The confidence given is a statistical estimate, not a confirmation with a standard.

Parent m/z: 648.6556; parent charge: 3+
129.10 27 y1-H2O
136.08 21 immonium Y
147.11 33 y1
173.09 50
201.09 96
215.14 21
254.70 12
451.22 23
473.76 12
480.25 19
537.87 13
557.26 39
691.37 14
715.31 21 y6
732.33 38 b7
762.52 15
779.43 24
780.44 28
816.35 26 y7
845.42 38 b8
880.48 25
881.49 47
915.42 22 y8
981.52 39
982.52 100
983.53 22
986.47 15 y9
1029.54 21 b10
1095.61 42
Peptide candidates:
1. KGTCNVELIAVTC[Propionamide]GSSYK [35%]
Precursor neutral mass: 1942.945 Da

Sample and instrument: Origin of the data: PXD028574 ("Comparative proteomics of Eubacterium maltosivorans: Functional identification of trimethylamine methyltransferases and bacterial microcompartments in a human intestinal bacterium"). Biological source: Eubacterium maltosivorans. Digestion was done with trypsin. MS2 spectra: HCD, acquired on Orbitrap Exploris 480.